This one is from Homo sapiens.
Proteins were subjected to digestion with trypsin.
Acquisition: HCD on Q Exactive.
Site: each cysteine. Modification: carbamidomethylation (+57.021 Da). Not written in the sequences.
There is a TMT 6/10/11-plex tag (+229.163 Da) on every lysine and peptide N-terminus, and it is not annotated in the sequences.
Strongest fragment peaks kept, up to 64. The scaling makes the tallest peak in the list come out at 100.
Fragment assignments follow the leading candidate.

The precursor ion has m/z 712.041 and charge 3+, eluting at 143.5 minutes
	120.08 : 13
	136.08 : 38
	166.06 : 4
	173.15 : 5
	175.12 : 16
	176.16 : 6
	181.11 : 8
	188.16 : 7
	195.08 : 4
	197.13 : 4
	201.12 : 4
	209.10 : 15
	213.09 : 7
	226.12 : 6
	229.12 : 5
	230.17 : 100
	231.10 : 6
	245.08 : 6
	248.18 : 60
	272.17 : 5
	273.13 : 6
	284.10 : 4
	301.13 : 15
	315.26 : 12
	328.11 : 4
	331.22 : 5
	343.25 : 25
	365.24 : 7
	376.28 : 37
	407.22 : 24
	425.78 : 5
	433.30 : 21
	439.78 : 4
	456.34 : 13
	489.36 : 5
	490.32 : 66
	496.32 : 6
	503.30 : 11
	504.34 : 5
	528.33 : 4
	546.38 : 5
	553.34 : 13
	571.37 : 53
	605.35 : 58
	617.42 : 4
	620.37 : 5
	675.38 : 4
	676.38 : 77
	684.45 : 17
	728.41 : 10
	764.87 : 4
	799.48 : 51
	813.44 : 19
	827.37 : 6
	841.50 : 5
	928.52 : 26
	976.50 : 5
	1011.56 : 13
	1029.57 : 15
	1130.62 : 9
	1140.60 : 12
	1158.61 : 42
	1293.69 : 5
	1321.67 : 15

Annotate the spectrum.
y1 +K (376.28), y2 +G (433.30), y3 +G (490.32), y4 +D (605.35), y5 +A (676.38), y6 +H (813.44), y6^2 (407.22), y7 +Y (976.50), b1 +L (343.25), b2 +L (456.34), b3 +D (571.37), b4 +I (684.45), b5 +D (799.48), b6 +E (928.52), b7 +T (1029.57), b8 +E (1158.61), b9 +Y (1321.67), b7-H2O (1011.56), b8-H2O (1140.60), a1 (315.26), a8 (1130.62), int(HA-CO) (181.11), int(LD-CO) (201.12), int(HA) (209.10), int(ET-H2O) (213.09), int(LD) (229.12), int(ET) (231.10), int(DE) (245.08), int(YH-CO) (273.13), int(YH) (301.13), imm(Y) (136.08), whole tag (230.17)

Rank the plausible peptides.
LLDIDETEYHADGGK - high, 99%

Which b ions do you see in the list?
b1, b2, b3, b4, b5, b6, b7, b8 and b9.

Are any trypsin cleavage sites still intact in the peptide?
Count: 0.

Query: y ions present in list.
y1, y2, y3, y4, y5, y6 and y7.